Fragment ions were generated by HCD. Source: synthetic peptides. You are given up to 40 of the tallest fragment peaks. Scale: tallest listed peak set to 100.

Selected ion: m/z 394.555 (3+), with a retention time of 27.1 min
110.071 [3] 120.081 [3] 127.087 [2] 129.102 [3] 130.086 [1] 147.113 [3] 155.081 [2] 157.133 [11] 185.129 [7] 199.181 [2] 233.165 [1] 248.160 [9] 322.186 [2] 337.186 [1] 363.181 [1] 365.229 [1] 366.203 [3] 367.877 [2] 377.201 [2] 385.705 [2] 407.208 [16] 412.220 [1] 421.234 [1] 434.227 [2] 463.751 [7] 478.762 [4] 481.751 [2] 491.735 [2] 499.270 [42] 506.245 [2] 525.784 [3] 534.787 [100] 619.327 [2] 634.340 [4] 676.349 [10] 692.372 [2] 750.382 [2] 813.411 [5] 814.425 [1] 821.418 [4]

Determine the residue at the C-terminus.
Lysine, i.e. K.

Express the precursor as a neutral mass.
M = (m/z − 1.00728) × 3 = 1180.643 Da.

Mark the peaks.
147.113  y1+
248.160  y2+
377.201  y3+
506.245  y4+
619.327  y5+
676.349  y6+
813.411  y7+
407.208  y7++
463.751  y8++
499.270  y9++
534.787  y10++
185.129  b2+
129.102  y1-H2O+
130.086  y1-NH3+
525.784  y10-H2O++
157.133  a2+
322.186  int(ALH)
110.071  imm(H)

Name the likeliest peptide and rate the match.
* IAALHGLEETK, probability 99%

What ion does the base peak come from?
mz=534.787; ion=y10++; description=the last 10 residues (AALHGLEETK), charge 2+

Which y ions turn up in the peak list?
y1, y2, y3, y4, y5, y6, y7, y8, y9 and y10.

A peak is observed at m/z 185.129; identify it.
Ion b2+ is the peak at m/z 185.129: the first 2 residues (IA), charge 1+.

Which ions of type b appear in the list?
b2.